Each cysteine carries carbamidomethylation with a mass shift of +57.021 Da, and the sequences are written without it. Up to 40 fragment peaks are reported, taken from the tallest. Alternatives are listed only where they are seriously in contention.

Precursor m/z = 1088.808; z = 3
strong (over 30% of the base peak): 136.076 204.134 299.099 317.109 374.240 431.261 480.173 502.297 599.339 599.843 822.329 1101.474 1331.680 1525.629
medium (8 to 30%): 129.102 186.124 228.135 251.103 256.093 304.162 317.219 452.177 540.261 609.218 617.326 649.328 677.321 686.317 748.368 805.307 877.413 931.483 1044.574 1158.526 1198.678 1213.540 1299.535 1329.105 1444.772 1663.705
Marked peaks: [(204.13, "y2 +GK"), (317.22, "y3 +L"), (374.24, "y4 +G"), (431.26, "y5 +G"), (502.30, "y6 +A"), (617.33, "y7 +D"), (748.37, "y8 +M"), (877.41, "y9 +E"), (1299.54, "y12 +FCD"), (1525.63, "y14 +PE"), (1101.47, "y20++"), (317.11, "b3 +(carb)-GTD"), (480.17, "b4 +Y"), (609.22, "b5 +E"), (822.33, "b7 +NV"), (129.10, "y1-H2O"), (186.12, "y2-H2O"), (1213.54, "y22-NH3++"), (299.10, "b3-H2O"), (805.31, "b7-NH3"), (452.18, "a4"), (228.14, "internal-VQ"), (136.08, "imm Y")]
Top candidate: (carb)-GTDYENVQIHMGTIHPEFCDEMDAGGLGK
Match probability: 99%
PTMs: carbamylation on the N-terminus
Calculated mass: 3263.3958 Da
Intensity explained: 64%
Cleavages seen: 15 of 28
Protein's organism: Homo sapiens
Residues the ladder does not order: G1-D3, N6-V7, Q8-I9, H10-H15, P16-E17, F18-D20, G28-K29

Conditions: The origin of the sample is Homo sapiens. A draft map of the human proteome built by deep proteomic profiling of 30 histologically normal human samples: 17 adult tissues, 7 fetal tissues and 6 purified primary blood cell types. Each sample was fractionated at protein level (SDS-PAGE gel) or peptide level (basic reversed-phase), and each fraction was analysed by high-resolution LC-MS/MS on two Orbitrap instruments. Sample details: clinical group: histologically normal; time: adult; material: CD4+ T cells; extract: basic reversed-phase peptide fractionation; method: basic reversed-phase fractionation, LTQ Orbitrap Elite; fraction: 03. Digestion enzyme: trypsin. Fragmentation was done with HCD.